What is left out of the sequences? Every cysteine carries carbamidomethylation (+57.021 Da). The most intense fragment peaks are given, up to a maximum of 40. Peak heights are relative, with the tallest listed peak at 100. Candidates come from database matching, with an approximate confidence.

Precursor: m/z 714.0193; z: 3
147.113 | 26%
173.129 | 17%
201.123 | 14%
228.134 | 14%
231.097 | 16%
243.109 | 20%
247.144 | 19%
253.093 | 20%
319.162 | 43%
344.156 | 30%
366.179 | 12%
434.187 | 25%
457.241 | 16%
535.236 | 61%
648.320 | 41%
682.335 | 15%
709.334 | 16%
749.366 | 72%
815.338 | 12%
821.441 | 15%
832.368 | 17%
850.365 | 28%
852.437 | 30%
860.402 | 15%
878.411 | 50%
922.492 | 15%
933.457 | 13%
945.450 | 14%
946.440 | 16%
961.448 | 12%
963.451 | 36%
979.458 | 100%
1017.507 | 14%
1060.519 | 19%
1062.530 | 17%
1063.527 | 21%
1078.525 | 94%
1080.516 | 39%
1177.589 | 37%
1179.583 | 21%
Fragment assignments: 979.458 -> y9 | 1078.525 -> y10 | 749.366 -> y7 | 535.236 -> y5 | 878.411 -> y8 | 319.162 -> y3 | 648.320 -> y6 | 1177.589 -> y11 | 963.451 -> b9 | 344.156 -> b4 | 850.365 -> b8 | 147.113 -> y1 | 434.187 -> y4 | 1063.527 -> b10 13C | 243.109 -> b3 | 1060.519 -> y10-H2O | 1062.530 -> b10 | 173.129 -> VT-CO internal | 457.241 -> SQQL internal | 231.097 -> TE internal | 860.402 -> y8-H2O | 201.123 -> VT internal | 945.450 -> b9-H2O | 366.179 -> y7-H2O++ | 961.448 -> y9-H2O
Peptide matches: {"GGQTYSQQLVVTETLTDGDK": 0.99}
Modified residues: none
Explained intensity: 75%
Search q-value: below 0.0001
Protein: DNA topoisomerase (ATP-hydrolyzing) (top6A, Q6MJB7)
Location: 151-170
Taxon: Bdellovibrio bacteriovorus
Neutral mass: 2139.036 Da

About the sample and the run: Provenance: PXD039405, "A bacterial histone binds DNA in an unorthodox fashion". Sample details: organism: Bdellovibrio bacteriovorus; material: cells; extract: whole cell extract; method: Q Exactive, HCD, 120 min gradient. Protein cleavage by trypsin. Method used for fragmentation: HCD.